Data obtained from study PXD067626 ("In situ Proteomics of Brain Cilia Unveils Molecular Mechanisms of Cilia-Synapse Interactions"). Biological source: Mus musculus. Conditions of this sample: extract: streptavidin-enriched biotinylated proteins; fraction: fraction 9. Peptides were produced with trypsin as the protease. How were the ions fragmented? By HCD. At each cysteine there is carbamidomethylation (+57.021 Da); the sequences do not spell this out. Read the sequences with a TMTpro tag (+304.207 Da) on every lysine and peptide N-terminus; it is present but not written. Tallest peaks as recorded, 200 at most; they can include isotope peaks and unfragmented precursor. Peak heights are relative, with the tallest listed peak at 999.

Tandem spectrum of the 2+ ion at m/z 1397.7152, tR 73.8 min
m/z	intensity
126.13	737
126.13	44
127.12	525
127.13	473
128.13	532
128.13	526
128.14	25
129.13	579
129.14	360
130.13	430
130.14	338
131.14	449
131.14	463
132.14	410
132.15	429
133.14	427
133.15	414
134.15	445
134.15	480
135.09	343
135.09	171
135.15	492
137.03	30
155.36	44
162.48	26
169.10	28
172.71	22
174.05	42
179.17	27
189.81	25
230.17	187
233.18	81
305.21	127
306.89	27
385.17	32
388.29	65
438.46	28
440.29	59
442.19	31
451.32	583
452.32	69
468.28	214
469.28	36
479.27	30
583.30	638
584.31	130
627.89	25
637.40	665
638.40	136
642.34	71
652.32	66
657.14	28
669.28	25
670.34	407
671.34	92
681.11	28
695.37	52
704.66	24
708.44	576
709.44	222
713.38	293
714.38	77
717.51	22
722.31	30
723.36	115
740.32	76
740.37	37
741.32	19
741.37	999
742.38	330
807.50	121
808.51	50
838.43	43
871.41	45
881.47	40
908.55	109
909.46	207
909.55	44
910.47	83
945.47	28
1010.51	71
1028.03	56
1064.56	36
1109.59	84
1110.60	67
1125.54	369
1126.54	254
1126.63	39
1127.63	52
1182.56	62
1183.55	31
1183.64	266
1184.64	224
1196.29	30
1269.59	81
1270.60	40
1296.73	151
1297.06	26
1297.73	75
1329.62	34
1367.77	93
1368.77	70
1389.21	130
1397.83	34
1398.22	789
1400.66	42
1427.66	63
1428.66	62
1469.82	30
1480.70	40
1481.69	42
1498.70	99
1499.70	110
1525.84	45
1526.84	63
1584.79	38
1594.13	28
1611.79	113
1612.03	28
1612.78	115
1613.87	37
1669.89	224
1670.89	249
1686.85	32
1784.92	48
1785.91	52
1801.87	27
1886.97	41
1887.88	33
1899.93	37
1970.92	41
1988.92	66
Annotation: tag reporter = 126.13, tag reporter = 126.13, tag reporter = 127.12, tag reporter = 127.13, tag reporter = 128.13, tag reporter = 128.13, tag reporter = 128.14, tag reporter = 129.13, tag reporter = 129.14, tag reporter = 130.13, tag reporter = 130.14, tag reporter = 131.14, tag reporter = 131.14, tag reporter = 132.14, tag reporter = 132.15, tag reporter = 133.14, tag reporter = 133.15, tag reporter = 134.15, tag reporter = 134.15, tag reporter = 135.15, int(AP) = 169.10, intact tag = 305.21, int(PATD) = 385.17, a1 = 440.29, int(PATDG) = 442.19, y1 = 451.32, y1+i = 452.32, b1 = 468.28, b1+i = 469.28, b2 = 583.30, b2+i = 584.31, y2 = 637.40, y2+i = 638.40, a3 = 642.34, b3-18 = 652.32, b3 = 670.34, b3+i = 671.34, y3 = 708.44, y3+i = 709.44, a4 = 713.38, a4+i = 714.38, b4-18 = 723.36, b4 = 741.37, b4+i = 742.38, y4 = 807.50, y4+i = 808.51, b5 = 838.43, a6 = 881.47, y5 = 908.55, b6 = 909.46, y5+i = 909.55, b6+i = 910.47, b7 = 1010.51, y6-17 = 1109.59, y6-17+i = 1110.60, b8 = 1125.54, b8+i = 1126.54, y6 = 1126.63, y6+i = 1127.63, b9 = 1182.56, y7 = 1183.64, y7+i = 1184.64, b10 = 1269.59, b10+i = 1270.60, y8 = 1296.73, y8+i = 1297.73, y9 = 1367.77, y9+i = 1368.77, precursor-17(2+) = 1389.21, b12 = 1427.66, b12+i = 1428.66, b13-18 = 1480.70, b13-18+i = 1481.69, b13 = 1498.70, b13+i = 1499.70, y11 = 1525.84, y11+i = 1526.84, b14 = 1611.79, b14+i = 1612.78, y13 = 1669.89, y13+i = 1670.89, y14 = 1784.92
Peptide candidates:
  YDSAPATDGSGTALGW[Dioxidation]TVAWK 90%
Monoisotopic mass: 2793.4107 Da
Share of listed intensity explained: 86%
Protein: Streptavidin (P22629)
Order not fixed by the main ion series: G11-T12